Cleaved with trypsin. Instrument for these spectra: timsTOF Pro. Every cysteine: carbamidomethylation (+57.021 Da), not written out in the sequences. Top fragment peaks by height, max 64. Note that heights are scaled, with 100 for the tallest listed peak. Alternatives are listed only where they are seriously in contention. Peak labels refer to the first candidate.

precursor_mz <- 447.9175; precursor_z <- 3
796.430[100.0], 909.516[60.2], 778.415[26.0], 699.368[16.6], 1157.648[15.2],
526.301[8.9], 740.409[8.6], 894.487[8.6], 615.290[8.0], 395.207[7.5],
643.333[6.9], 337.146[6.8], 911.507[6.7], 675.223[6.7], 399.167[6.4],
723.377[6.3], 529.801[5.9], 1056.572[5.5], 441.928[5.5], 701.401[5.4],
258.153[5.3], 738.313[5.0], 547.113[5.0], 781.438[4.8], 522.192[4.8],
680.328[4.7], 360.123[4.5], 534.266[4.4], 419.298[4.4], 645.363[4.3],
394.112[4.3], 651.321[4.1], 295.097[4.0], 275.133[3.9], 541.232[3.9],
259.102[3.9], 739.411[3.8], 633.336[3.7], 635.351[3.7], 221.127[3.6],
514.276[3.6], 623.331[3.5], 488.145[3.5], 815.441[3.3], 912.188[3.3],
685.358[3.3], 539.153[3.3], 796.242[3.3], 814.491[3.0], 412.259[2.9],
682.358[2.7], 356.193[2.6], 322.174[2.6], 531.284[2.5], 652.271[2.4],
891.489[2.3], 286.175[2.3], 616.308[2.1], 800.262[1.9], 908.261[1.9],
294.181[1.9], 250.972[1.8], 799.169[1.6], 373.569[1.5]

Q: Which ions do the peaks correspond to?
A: {"526.301": "y4", "739.411": "y6 +NV", "796.430": "y7 +G", "909.516": "y8 +L", "1056.572": "y9 +F", "1157.648": "y10 +T", "286.175": "b3 +ALT", "395.207": "y3-H2O", "778.415": "y7-H2O", "891.489": "y8-H2O"}

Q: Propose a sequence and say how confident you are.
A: ALTFLGNVLEHK (99%)

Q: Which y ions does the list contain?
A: y4, y6, y7, y8, y9 and y10.

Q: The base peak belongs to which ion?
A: The identity of the m/z 796.430 peak is y7: the last 7 residues (GNVLEHK), charge 1+.

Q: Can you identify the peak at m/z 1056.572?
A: m/z 1056.572 = y9; the last 9 residues (FLGNVLEHK), charge 1+.